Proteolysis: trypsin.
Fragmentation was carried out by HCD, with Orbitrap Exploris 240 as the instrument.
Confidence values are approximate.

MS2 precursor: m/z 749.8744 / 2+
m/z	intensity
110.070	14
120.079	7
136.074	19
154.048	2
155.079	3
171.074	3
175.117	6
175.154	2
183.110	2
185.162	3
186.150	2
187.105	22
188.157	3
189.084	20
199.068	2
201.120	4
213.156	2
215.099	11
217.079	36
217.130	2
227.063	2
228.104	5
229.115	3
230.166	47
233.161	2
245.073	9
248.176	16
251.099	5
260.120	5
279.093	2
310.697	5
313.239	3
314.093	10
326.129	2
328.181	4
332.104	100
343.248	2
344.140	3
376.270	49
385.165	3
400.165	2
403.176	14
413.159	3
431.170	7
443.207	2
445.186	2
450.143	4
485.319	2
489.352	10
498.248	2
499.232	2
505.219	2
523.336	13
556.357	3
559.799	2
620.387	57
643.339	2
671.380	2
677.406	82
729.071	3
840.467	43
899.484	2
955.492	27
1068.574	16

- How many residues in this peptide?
  The peptide is 11 residues long.

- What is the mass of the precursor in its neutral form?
  Using (m/z − 1.00728) × 2, the mass is 1497.734 Da.

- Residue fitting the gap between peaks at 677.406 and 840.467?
  Taking the difference yields 163.061, in agreement with tyrosine (Y), residue mass 163.063.

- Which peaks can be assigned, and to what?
  376.270	y1
523.336	y2
620.387	y3
677.406	y4
840.467	y5
955.492	y6
1068.574	y7
217.079	b2
332.104	b3
431.170	b4
199.068	b2-H2O
314.093	b3-H2O
413.159	b4-H2O
189.084	a2
403.176	a4
155.079	internal GP
185.162	internal VL-CO
187.105	internal DV-CO
201.120	internal LD-CO
213.156	internal VL
215.099	internal DV
227.063	internal ED-H2O
229.115	internal LD
245.073	internal ED
251.099	internal DY-CO
279.093	internal DY
326.129	internal EDV-H2O
328.181	internal DVL
344.140	internal EDV
443.207	internal DVLD
120.079	F immonium
136.074	Y immonium
230.166	intact tag

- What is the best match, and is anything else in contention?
  SEDVLDYGPFK(+229.16) (secure, 99%)

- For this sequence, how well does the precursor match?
  Theoretical m/z = 749.8850, thus error = -14.1 ppm.